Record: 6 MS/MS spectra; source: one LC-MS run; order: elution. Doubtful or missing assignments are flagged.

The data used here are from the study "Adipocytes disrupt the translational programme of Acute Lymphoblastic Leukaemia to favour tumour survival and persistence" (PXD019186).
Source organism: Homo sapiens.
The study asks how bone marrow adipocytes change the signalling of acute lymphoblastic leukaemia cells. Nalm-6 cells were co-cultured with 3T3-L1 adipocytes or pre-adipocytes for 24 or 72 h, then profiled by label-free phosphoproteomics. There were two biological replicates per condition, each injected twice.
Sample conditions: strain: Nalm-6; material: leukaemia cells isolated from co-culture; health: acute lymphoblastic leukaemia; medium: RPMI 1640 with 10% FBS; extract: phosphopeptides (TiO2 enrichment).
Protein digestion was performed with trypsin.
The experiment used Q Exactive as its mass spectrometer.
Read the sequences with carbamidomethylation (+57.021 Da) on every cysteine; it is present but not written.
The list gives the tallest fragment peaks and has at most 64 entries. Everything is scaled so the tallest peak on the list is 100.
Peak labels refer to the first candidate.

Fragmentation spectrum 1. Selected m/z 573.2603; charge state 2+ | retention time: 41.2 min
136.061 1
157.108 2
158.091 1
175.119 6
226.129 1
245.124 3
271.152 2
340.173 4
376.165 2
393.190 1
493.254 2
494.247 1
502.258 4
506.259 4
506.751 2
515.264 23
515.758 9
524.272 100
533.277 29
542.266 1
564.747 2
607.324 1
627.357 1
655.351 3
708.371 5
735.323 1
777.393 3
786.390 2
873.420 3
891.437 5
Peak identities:
y1-18: 157.108
y1-17: 158.091
y1: 175.119
y2-17: 245.124
b2: 271.152
b3-98: 340.173
y3-17: 376.165
y3: 393.190
prec-98(2+): 524.272
b5-98: 542.266
prec-17(2+): 564.747
y5: 607.324
b6-98: 655.351
y6: 708.371
b6-18: 735.323
y7-98: 777.393
b7-98: 786.390
b8-98: 873.420
y8-98: 891.437
Assignment: RNS[Phospho]TTIMSR
Match probability: 98%

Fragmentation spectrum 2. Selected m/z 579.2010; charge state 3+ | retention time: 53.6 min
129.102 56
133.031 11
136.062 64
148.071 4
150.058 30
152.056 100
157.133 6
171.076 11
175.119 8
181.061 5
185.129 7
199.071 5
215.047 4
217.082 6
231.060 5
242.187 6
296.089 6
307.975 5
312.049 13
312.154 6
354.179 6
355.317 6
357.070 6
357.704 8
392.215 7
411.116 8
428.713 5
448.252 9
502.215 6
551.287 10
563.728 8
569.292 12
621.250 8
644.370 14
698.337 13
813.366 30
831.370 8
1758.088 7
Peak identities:
y1: 150.058
b2-18: 199.071
b2: 217.082
b3-18: 312.154
int KEED: 502.215
b5-18: 569.292
b6-18: 698.337
b7-18: 813.366
b7: 831.370
Assignment: ESLKEEDES[Phospho]DDDNM
Match probability: 55%
Alternatives: ES[Phospho]LKEEDESDDDNM - 5%

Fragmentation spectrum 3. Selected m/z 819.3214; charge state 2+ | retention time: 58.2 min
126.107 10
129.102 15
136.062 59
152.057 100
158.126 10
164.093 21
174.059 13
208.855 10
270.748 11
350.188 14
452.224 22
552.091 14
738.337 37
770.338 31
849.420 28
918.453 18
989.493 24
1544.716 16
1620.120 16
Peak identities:
b1: 174.059
y3: 452.224
prec-98(2+): 770.338
y7: 849.420
y8-98: 918.453
y9-98: 989.493
Assignment: [Acetyl]-METM[Oxidation]AS[Phospho]PGKDNYR
Match probability: 90%

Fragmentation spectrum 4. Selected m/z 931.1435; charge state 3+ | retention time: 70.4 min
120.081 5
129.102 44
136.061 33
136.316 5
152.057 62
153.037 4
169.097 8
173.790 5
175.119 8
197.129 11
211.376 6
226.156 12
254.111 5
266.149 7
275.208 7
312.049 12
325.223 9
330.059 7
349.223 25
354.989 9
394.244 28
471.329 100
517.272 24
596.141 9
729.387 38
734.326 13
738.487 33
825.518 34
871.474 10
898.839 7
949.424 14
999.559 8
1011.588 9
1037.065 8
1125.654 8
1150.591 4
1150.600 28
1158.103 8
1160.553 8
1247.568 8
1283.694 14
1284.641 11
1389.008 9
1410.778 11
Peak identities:
y1-18: 129.102
b2: 226.156
int PPA: 266.149
y2: 275.208
int PVK: 325.223
b4: 394.244
y4: 471.329
y7: 738.487
y8: 825.518
b10: 999.559
y9: 1011.588
y10: 1125.654
y22-98(2+): 1150.600
b13-98: 1283.694
y13: 1410.778
Assignment: KPPAPPSPVQSQS[Phospho]PSTNWSPAVPVKK
Match probability: 60%
Alternatives: KPPAPPSPVQS[Phospho]QSPSTNWSPAVPVKK - 20%; KPPAPPS[Phospho]PVQSQSPSTNWSPAVPVKK - 5%

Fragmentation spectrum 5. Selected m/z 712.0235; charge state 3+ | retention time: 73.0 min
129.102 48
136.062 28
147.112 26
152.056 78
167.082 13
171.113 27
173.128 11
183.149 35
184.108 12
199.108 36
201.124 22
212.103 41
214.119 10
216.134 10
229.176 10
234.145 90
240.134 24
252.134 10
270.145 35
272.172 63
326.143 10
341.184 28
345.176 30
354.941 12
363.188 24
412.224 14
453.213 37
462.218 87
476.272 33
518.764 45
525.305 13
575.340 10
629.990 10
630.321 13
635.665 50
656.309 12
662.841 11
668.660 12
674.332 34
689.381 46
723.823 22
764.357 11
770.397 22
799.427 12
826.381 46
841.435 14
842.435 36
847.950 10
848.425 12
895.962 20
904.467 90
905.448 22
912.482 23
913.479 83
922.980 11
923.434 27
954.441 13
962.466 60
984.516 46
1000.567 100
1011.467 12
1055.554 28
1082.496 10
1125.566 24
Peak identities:
y1-18: 129.102
y1: 147.112
a2: 183.149
y2-18: 216.134
y2: 234.145
y3-18: 345.176
y3: 363.188
y4: 476.272
b10-98(2+): 518.764
int PTINV: 525.305
y5: 575.340
int PNNSSR: 656.309
y12-18(2+): 674.332
y6: 689.381
y15-98(2+): 799.427
y15(2+): 848.425
y16(2+): 905.448
y17-98(2+): 913.479
y17(2+): 962.466
y9: 1000.567
Assignment: LPNNSSRPST[Phospho]PTINVLESK
Match probability: 55%
Alternatives: LPNNSSRPS[Phospho]TPTINVLESK - 25%; LPNNSS[Phospho]RPSTPTINVLESK - 10%; LPNNS[Phospho]SRPSTPTINVLESK - 10%

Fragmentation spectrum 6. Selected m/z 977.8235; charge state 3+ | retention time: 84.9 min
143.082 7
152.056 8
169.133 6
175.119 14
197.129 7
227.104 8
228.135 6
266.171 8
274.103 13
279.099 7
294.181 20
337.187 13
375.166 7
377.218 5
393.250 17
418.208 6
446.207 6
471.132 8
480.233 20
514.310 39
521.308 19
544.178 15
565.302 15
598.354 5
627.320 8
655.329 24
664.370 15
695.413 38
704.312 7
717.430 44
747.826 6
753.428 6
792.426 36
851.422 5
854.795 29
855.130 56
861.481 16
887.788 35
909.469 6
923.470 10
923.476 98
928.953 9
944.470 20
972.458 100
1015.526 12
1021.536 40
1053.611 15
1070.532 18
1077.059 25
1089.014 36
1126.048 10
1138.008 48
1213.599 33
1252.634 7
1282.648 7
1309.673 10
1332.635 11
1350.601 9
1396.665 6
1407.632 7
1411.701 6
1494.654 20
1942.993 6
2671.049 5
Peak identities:
b2: 143.082
int PV-28: 169.133
y1: 175.119
int PV: 197.129
int EP: 227.104
int VQ: 228.135
int SGE: 274.103
int PPV: 294.181
int PPAA: 337.187
y8-98(2+): 377.218
int PPVV: 393.250
y5: 514.310
int PPVVQ: 521.308
b6: 565.302
y14-98(2+): 655.329
b7: 664.370
y14(2+): 704.312
y15(2+): 747.826
y8-98: 753.428
b8: 792.426
y8: 851.422
y20-98(2+): 923.476
y20(2+): 972.458
y22-98(2+): 1021.536
y22(2+): 1070.532
y23-17(2+): 1126.048
y13-98: 1252.634
y14-98: 1309.673
y13: 1350.601
y15-98: 1396.665
y14: 1407.632
y15: 1494.654
Assignment: AAEPPVVQPVPPAALSGPSGEEGLS[Phospho]PGGKR
Match probability: 90%